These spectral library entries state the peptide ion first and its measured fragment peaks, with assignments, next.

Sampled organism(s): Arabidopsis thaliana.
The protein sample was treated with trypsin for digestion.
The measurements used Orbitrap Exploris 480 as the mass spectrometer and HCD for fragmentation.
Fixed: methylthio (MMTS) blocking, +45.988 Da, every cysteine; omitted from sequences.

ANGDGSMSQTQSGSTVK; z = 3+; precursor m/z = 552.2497
129.1028	22	y_1-H2O
130.0864	13	y_1-NH3
141.0661	31	?
147.1130	26	y_1
158.0930	14	a_2
169.0610	27	b_2-NH3
186.0878	40	b_2
191.0862	6	int. SM-CO
195.0776	7	?
198.0884	21	int. SQ-H2O
216.0988	17	int. SQ
219.0806	7	int. SM
226.0826	6	b_3-NH3
227.2995	35	?
230.1149	13	int. QT
243.1109	7	b_3
246.1818	10	y_2
256.1299	6	?
258.0918	9	?
269.1256	17	?
282.1089	8	?
299.1363	9	?
315.1304	9	?
333.3510	6	?
344.6854	9	y_7-H2O^2+
345.1775	6	y_7-NH3^2+
347.2304	8	y_3
363.1360	6	int. GSMS
365.3728	5	?
372.1526	7	?
378.1060	8	?
396.1142	5	?
410.1324	6	?
434.2617	9	y_4
439.4370	6	?
459.2411	8	y_9-H2O^2+
467.1539	16	?
484.1780	8	b_6-H2O
485.1631	10	b_6-NH3
491.2818	30	y_5
494.2431	9	?
502.7554	9	y_10-H2O^2+
527.1563	6	?
534.2708	6	?
535.2501	15	?
545.1738	6	?
562.2018	6	?
568.2767	7	y_11-H2O^2+
578.3163	100	y_6
598.1969	7	?
616.2043	7	b_7-NH3
688.3676	11	y_7-H2O
689.3489	32	y_7-NH3
706.3752	47	y_7
789.4120	8	y_8-H2O
807.4230	75	y_8
900.4487	10	?
917.4700	12	y_9-H2O
918.4559	12	y_9-NH3
935.4761	8	y_9
987.4776	6	?
1004.5052	18	y_10-H2O
1022.5143	20	y_10
1082.3401	5	?
Reliability: 99%

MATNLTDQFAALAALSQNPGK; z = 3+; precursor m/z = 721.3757
120.0811	22	Imm-F
129.1027	8	y_1-H2O
133.0653	10	?
136.0761	100	?
147.1132	4	y_1
173.1290	12	?
175.1082	9	?
185.1292	5	?
197.1294	5	?
201.1241	17	?
215.1399	14	?
216.0987	3	?
223.1083	7	?
227.2911	17	?
227.3062	3	?
243.1348	4	?
246.1459	11	?
249.1604	15	?
251.1038	7	?
277.1560	6	?
301.1872	17	y_3
327.1696	6	?
345.1791	4	?
346.1771	37	?
364.1883	18	?
375.1899	9	?
415.2340	6	y_4
433.2103	3	?
440.2515	4	?
506.2290	14	?
511.7357	6	?
543.2891	5	y_5
547.2544	11	?
582.7743	6	?
619.3157	3	?
620.3128	3	?
621.3246	6	?
630.3208	18	y_6
686.4121	4	?
687.4150	5	?
688.4160	5	?
719.3470	4	?
743.4067	13	y_7
814.4434	18	y_8
819.4311	5	?
820.4272	6	?
836.4892	3	?
875.3965	7	b_8
876.4600	12	?
877.4553	21	?
885.4840	12	y_9
963.4839	23	?
964.4872	47	?
964.6034	4	?
998.5690	3	y_10
1022.4614	3	b_9
1069.6045	4	y_11
1076.5811	5	?
1077.5773	14	?
1093.4993	4	b_10
1146.5208	3	b_11-H2O
1164.5444	8	b_11
1198.6481	5	?
1240.6361	5	?
Reliability: 90%

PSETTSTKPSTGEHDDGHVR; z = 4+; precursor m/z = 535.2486
129.1027	84	?
147.7665	11	?
157.0980	15	a_2
167.2356	11	?
185.0928	25	b_2
197.4337	11	?
225.3990	12	?
227.2959	100	?
418.1963	15	y_7^2+
434.2503	16	?
436.1987	37	y_12^3+
468.2685	22	y_4
517.7499	33	?
526.7586	24	?
561.7510	27	y_10^2+
581.8405	14	?
583.2947	24	y_5
605.2673	35	y_11^2+
608.9565	13	y_17^3+
640.2957	13	?
653.7936	92	y_12^2+
680.9819	20	y_19^3+
681.3148	29	y_19^3+ 13C
698.3266	36	y_6
718.3466	16	?
749.1612	12	?
835.3872	22	y_7
862.4088	23	y_16^2+
913.4395	14	?
1004.7243	14	?
Reliability: 99%

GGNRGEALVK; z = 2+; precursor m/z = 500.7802
129.0663	2	?
129.1026	38	y_1-H2O
130.0866	38	y_1-NH3
147.1132	62	y_1
172.1084	1	?
183.1499	1	?
185.1293	1	int. AL
187.1089	1	?
204.1351	2	?
213.0879	2	?
227.2925	4	?
228.1712	4	y_2-H2O
240.0986	4	int. GEA-H2O
241.0828	7	?
242.1509	2	?
246.1820	21	y_2
258.1092	4	int. GEA
259.0936	3	?
260.1982	3	?
307.6552	3	?
308.1613	2	?
312.6476	2	b_7-H2O^2+
320.1651	2	?
321.6522	7	b_7^2+
336.1568	2	?
353.1841	1	?
354.1665	1	?
355.6837	4	?
359.1566	1	?
359.2664	2	y_3
364.1969	18	?
368.1682	1	b_4-NH3
369.1419	8	?
371.2302	4	?
378.1936	5	b_8^2+
385.1956	3	b_4
387.1522	4	?
430.3041	3	y_4
431.1278	2	?
482.2245	2	?
482.2625	11	?
491.7750	1	parent-H2O^2+
492.2688	3	parent-NH3^2+
543.2647	2	a_6
571.2601	10	b_6
614.3004	4	a_7
616.3679	3	y_6
625.2721	1	b_7-NH3
642.2969	46	b_7
721.3276	1	?
727.3865	33	a_8
737.3703	1	b_8-H2O
738.3566	2	b_8-NH3
739.3690	1	?
741.3680	1	?
754.3963	2	?
755.3810	100	b_8
826.4548	40	a_9
854.4500	38	b_9
871.4755	3	?
872.4638	3	?
Reliability: 99%

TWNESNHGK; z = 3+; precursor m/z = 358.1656
129.0662	62	?
129.1027	79	y_1-H2O
130.0654	37	?
130.0869	17	y_1-NH3
132.0811	61	?
143.1182	11	?
147.1130	15	y_1
158.0605	12	?
159.0921	100	Imm-W
170.0529	6	?
170.0604	31	?
171.1006	7	y_3^2+
181.0612	6	?
187.0871	32	?
195.0882	11	int. HG
199.0723	11	?
204.1343	28	y_2
211.0959	6	?
213.0991	8	?
216.0987	22	int. NE-CO
225.1014	6	?
226.0827	6	int. NE-H2O
227.2926	53	?
227.3081	12	?
244.0939	21	int. NE
244.1665	7	?
260.1402	83	a_2
284.1038	7	?
288.1361	15	b_2
288.1595	6	?
318.1499	11	?
318.8083	7	?
319.1416	10	?
321.1315	6	?
327.1549	22	y_6-H2O^2+
332.6415	6	?
336.1600	8	y_6^2+
341.1532	15	?
341.1947	22	y_3
346.1448	10	?
375.1713	11	?
375.6655	7	?
376.1558	9	?
384.6685	17	y_7-NH3^2+
393.1816	18	y_7^2+
403.1694	8	?
438.2123	8	y_4-NH3
455.2371	9	y_4
463.7097	7	?
469.1944	9	?
477.7090	22	y_8-NH3^2+
525.2446	8	y_5-NH3
542.2703	56	y_5
546.2808	17	?
588.3101	18	?
653.3025	9	y_6-H2O
671.3140	38	y_6
681.2963	13	?
751.3046	7	?
768.3360	6	y_7-NH3
777.6218	6	?
785.3558	22	y_7
796.3239	9	?
940.5220	6	?
Reliability: 99%